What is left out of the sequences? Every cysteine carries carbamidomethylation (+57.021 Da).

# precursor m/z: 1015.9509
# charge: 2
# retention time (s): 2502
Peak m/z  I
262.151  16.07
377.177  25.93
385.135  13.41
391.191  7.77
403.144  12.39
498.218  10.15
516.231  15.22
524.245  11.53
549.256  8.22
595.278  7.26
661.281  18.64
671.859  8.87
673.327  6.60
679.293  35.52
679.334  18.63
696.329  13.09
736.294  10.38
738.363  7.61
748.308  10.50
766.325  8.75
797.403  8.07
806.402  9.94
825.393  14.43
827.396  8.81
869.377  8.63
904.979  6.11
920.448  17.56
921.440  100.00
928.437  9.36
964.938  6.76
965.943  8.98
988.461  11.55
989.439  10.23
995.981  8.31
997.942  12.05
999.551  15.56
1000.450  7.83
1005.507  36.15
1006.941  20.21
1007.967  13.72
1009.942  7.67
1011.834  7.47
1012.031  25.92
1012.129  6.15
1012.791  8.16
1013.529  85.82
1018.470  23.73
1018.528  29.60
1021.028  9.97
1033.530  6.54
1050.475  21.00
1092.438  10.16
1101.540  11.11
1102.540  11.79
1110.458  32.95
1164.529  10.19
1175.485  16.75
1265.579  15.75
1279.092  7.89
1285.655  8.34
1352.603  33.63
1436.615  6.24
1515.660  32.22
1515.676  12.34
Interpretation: ETGDIYSTNEPQTAFN(deam)SR
How sure: 99%
PTMs: deamidation on N16 | Chemical formula: C85H127N23O35 | Precursor mass error: +0.4 ppm | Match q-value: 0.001 | Neutral mass: 2029.887 Da | Residues the ladder does not order: E1-D4, P11-Q12, S17-R18
Fragment ions: 262.151 is y2; 377.177 is y3; 524.245 is y4; 595.278 is y5; 696.329 is y6; 921.440 is y8; 1050.475 is y9; 1164.529 is y10; 1265.579 is y11; 1352.603 is y12; 1515.676 is y13; 403.144 is b4; 516.231 is b5; 679.293 is b6; 766.325 is b7; 1110.458 is b10; 1436.615 is b13; 385.135 is b4-H2O; 498.218 is b5-H2O; 661.281 is b6-H2O; 748.308 is b7-H2O; 1092.438 is b10-H2O; 1006.941 is prec-H2O++

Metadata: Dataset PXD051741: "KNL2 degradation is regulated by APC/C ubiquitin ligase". The sample comes from Arabidopsis thaliana. Sample details: extract: IgG bead affinity purification, in-gel tryptic digest. The digestion used trypsin. The mass spectrometer used for acquisition was maXis.